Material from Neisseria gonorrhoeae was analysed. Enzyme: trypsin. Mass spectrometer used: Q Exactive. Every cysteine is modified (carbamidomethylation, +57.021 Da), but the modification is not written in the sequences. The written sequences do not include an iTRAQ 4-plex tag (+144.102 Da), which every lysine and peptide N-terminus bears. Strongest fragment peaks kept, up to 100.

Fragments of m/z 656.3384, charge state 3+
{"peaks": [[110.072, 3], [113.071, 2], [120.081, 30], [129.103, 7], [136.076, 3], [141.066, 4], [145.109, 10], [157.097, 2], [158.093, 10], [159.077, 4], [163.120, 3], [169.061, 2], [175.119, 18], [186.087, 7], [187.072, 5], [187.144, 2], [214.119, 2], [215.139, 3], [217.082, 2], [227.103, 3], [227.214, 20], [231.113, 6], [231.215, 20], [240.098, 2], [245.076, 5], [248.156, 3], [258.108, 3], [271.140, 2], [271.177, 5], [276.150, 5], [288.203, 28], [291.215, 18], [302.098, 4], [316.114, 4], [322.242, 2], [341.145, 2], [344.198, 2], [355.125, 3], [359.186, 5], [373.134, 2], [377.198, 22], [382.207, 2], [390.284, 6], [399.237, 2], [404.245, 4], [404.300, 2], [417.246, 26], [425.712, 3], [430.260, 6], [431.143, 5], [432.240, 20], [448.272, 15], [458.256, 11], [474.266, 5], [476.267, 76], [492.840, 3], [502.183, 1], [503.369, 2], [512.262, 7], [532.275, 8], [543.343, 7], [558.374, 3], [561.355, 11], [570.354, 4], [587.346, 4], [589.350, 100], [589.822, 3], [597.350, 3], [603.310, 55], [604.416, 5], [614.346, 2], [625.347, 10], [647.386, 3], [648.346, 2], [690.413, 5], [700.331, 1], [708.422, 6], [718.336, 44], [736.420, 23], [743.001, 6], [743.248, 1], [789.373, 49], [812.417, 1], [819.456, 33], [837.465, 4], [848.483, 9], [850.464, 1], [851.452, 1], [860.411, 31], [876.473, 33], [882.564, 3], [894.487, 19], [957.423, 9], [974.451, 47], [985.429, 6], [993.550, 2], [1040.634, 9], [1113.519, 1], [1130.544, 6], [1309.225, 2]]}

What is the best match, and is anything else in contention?
1. MTVLFTGVNAADADEIR (99%)

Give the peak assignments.
175.119 y(1); 288.203 y(2); 417.246 y(3); 532.275 y(4); 603.310 y(5); 718.336 y(6); 789.373 y(7); 860.411 y(8); 974.451 y(9); 1130.544 y(11); 276.150 b(1); 377.198 b(2); 476.267 b(3); 589.350 b(4); 736.420 b(5); 837.465 b(6); 894.487 b(7); 993.550 b(8); 158.093 y(1)-NH3; 271.177 y(2)-NH3; 399.237 y(3)-H2O; 700.331 y(6)-H2O; 957.423 y(9)-NH3; 1113.519 y(11)-NH3; 359.186 b(2)-H2O; 458.256 b(3)-H2O; 819.456 b(6)-H2O; 876.473 b(7)-H2O; 248.156 a(1); 448.272 a(3); 561.355 a(4); 708.422 a(5); 129.103 GV-CO internal; 141.066 TG-H2O internal; 157.097 GV internal; 159.077 TG internal; 186.087 NA internal; 187.072 AD internal; 214.119 VN internal; 217.082 DE-CO internal; 245.076 DE internal; 258.108 AAD internal; 271.140 GVN internal; 302.098 DAD internal; 316.114 ADE internal; 373.134 ADAD internal; 431.143 DADE internal; 120.081 immonium F; 145.109 intact tag
Probably co-isolated: FYGIPENADTITLVK, charge 3, m/z 657.03; its peaks: 291.215 y(1); 390.284 y(2); 503.369 y(3); 512.262 b(3); 604.416 y(4); 625.347 b(4)